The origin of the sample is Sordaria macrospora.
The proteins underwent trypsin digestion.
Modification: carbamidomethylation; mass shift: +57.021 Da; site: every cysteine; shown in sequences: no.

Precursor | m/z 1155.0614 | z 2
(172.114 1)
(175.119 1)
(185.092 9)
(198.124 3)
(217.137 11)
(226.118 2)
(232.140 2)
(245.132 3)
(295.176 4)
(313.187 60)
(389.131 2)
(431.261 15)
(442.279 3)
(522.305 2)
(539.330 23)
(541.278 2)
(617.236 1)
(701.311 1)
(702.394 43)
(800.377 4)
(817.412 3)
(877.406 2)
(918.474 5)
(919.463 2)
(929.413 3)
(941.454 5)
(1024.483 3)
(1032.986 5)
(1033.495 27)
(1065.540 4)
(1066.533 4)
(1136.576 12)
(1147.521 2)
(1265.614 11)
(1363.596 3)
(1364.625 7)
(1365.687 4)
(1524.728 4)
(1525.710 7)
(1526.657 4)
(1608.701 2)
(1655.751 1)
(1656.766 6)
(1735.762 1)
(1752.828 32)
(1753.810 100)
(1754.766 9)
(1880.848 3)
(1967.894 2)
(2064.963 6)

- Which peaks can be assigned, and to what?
  y1 175.12, a2 217.14, y2 232.14, b2 245.13, int(PSK-H2O) 295.18, int(PSK) 313.19, int(PMC) 389.13, y4 442.28, y5-NH3 522.31, y5 539.33, int(PSKPM) 541.28, int(PSKPMC) 701.31, y6 702.39, y7 817.41, y8 918.47, y18-NH3++ 1024.48, y18++ 1032.99, y9 1065.54, y10 1136.58, y11 1265.61, y13 1524.73, y14 1655.75, y15-NH3 1735.76, y15 1752.83, y18 2064.96

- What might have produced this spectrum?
  * MIPSKPMCVEAFTDYPPLGR (prob. 0.99)